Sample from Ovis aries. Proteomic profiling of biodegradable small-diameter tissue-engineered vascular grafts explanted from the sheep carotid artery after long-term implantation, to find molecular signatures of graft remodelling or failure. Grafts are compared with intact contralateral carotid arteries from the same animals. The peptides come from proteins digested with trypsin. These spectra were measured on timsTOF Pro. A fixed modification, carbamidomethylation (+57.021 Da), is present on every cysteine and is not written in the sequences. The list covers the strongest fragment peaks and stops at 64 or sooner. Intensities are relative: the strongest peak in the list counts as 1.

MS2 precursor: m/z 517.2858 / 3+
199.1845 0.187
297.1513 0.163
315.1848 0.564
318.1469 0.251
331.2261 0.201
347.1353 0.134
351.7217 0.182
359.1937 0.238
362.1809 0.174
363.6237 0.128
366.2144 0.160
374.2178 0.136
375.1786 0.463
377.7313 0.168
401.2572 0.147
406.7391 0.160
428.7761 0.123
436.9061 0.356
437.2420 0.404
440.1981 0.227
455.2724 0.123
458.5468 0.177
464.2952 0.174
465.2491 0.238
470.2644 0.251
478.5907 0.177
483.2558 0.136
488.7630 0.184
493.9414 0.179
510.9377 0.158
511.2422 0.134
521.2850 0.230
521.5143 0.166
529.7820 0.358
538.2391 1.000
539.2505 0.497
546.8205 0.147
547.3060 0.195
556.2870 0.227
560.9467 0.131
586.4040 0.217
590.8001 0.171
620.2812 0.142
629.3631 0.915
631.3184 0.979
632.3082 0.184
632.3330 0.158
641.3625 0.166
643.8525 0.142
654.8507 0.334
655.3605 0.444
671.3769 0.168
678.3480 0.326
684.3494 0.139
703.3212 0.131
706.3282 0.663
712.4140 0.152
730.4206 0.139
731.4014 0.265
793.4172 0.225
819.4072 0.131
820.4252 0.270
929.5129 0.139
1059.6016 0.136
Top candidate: AAVHLEGKIEQAQR
Reliability: 0.90
Formula: C66H112N22O21; Theoretical neutral mass: 1548.8372 Da; Precursor error: -1.1 ppm; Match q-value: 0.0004; Order taken from the database: A1-V3, H4-L5, K8-I9, E10-Q11, A12-R14
What each peak is: y3 (374.2178) | y5 (631.3184) | y8 (929.5129) | y9++ (529.7820) | y11++ (654.8507) | y11+++ (436.9061) | b7 (678.3480) | y13-NH3++ (731.4014) | y11+++ isotope (437.2420)